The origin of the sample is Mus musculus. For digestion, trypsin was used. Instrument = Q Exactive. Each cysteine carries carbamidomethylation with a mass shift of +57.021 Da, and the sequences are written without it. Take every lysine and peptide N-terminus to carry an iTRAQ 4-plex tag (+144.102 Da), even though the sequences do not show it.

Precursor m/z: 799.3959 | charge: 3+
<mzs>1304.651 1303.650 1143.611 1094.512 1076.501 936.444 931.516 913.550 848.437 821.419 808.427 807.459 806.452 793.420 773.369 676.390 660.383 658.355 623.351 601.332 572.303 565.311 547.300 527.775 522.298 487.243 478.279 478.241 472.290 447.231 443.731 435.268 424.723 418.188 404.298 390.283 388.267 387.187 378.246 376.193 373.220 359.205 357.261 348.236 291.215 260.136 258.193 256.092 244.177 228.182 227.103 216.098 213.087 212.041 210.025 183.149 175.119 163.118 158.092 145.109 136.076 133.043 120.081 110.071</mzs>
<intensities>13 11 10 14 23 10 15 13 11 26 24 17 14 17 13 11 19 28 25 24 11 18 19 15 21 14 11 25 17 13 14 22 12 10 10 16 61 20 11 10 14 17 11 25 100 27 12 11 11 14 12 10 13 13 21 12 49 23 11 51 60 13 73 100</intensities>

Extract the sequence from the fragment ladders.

Precursor m/z = 799.3959, charge = 3+, neutral mass = 2395.166 Da.

y series from the C-terminal end, starting value H2O + H+ (19.018):
y1 291.215: +272.197 = K(+144.10)
y2 348.236: +57.021 = G
y3 435.268: +87.032 = S
y4 522.298: +87.030 = S
y5 623.351: +101.053 = T
y7 808.427: +185.076 = possibly A + N, or G + Q (order not shown)
Intact peptide (MH+) less the final y ion: 1587.75 = residues not identified by this step

With a proton (1.007) as the starting point, the b ladder from the N-terminus reads:
b1 260.136: +259.129 = D with the terminal +144.10
b2 359.205: +99.069 = V
b3 472.290: +113.085 = L/I
b4 601.332: +129.042 = E
b5 658.355: +57.023 = G
b6 821.419: +163.064 = Y
b7 936.444: +115.025 = tentatively D
b9 1094.512: +158.068 = possibly A + S, or G + T (order not shown)

From b 1094.512, y 808.427 and the neutral mass: 494.24 = residues not identified by this step

Combined: DVLEGY[115.025][158.068][494.24][185.076]TSSGK. These steps give only the mass of each gap. Mass does not tell L from I, so L stands for either.

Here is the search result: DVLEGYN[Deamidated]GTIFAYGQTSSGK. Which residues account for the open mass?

N[Deamidated] weighs 115.027, for the gap of 115.025.
GT weighs 158.069, for the gap of 158.068.
IFAY weighs 494.253, for the gap of 494.24.
GQ weighs 185.080, for the gap of 185.076.
The whole peptide comes to 2395.179 Da, against 2395.166 measured.

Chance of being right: 0.99
Fragment ions: 120.081 immonium F, 136.076 immonium Y, 145.109 intact tag, 260.136 b1, 291.215 y1, 348.236 y2, 359.205 b2, 387.187 N[Deamidated]GTI internal, 435.268 y3, 472.290 b3, 522.298 y4, 601.332 b4, 623.351 y5, 658.355 b5, 793.420 a6, 808.427 y7, 821.419 b6, 936.444 b7, 1076.501 b9-H2O, 1094.512 b9